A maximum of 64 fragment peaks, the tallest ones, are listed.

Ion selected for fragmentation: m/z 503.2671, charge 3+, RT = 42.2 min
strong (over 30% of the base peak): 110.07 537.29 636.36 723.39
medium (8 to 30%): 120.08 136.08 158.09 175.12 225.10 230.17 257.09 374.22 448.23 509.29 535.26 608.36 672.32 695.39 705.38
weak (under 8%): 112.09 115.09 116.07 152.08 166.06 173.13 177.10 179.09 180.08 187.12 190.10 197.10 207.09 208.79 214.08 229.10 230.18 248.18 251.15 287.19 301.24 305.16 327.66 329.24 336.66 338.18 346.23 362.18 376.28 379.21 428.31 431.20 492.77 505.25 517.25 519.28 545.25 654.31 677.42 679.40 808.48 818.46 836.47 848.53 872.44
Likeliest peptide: (+229.16)-GSYVSIHSS(-18.01)GFR
Conf.: probable, 90%
Molecular formula: C65[13C]4H103N18[15N]O19
Theoretical neutral mass: 1506.7782 Da
Precursor mass error: +0.8 ppm
Share of listed intensity explained: 86%
Cleavages seen: 10 of 11
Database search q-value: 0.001
Precursor neutral mass: 1506.779 Da
Order taken from the database: G10-F11
Fragment ions:
m/z 110.07: H immonium
m/z 112.09: R-17 immonium
m/z 120.08: F immonium
m/z 136.08: Y immonium
m/z 158.09: y1-17
m/z 175.12: y1
m/z 197.10: internal-HS-28
m/z 207.09: internal-HS-18
m/z 214.08: internal-SS(-18.01)G
m/z 225.10: internal-HS
m/z 230.17: intact tag
m/z 251.15: internal-IH
m/z 287.19: b1
m/z 305.16: y2-17
m/z 327.66: y6-18^2
m/z 336.66: y6^2
m/z 338.18: internal-SIH
m/z 346.23: a2
m/z 362.18: y3-17
m/z 374.22: b2
m/z 379.21: y3
m/z 431.20: y4-17
m/z 448.23: y4
m/z 509.29: a3
m/z 517.25: y5-18
m/z 519.28: b3-18
m/z 535.26: y5
m/z 537.29: b3
m/z 608.36: a4
m/z 636.36: b4
m/z 654.31: y6-18
m/z 672.32: y6
m/z 695.39: a5
m/z 705.38: b5-18
m/z 723.39: b5
m/z 808.48: a6
m/z 818.46: b6-18
m/z 836.47: b6
m/z 872.44: y8

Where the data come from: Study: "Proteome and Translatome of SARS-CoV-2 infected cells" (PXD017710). Source species: Homo sapiens. The digestion used trypsin. The fragmentation method was HCD, and the measurements were made on Q Exactive HF.